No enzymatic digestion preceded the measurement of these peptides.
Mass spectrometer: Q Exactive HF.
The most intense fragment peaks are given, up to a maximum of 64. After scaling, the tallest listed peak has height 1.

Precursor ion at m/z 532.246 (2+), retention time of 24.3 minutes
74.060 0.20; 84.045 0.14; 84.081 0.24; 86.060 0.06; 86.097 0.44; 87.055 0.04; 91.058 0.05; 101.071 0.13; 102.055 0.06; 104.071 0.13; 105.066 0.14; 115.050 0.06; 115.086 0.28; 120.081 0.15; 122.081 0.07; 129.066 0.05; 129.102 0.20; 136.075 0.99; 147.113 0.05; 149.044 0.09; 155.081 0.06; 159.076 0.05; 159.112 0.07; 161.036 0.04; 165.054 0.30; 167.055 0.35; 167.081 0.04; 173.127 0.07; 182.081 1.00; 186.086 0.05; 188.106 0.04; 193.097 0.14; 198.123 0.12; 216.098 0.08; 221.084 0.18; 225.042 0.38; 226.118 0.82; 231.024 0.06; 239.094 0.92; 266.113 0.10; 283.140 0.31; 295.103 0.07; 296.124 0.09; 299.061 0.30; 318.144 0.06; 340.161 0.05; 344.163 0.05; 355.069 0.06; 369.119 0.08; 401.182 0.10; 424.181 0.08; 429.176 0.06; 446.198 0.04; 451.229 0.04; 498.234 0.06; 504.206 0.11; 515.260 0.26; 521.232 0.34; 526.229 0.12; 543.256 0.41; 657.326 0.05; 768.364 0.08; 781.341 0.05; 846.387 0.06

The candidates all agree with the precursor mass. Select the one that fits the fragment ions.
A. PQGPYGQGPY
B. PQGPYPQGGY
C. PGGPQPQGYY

Answer: B
b and y ions matched: 6 for A, 9 for B and 2 for C.

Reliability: 0.99
Peak assignments:
mz,ion
182.081,y1
136.075,immonium Y
226.118,b2
543.256,b5
521.232,y5
283.140,b3
515.260,a5
84.045,immonium Q-NH3
101.071,immonium Q
526.229,b5-NH3
198.123,a2
504.206,y5-NH3
266.113,b3-NH3
296.124,y3
768.364,b7
424.181,y4
318.144,GPY internal
115.050,GG internal
155.081,GP internal
781.341,y7
186.086,QG internal
340.161,PQGG internal
87.055,GG-CO internal
446.198,QGPY internal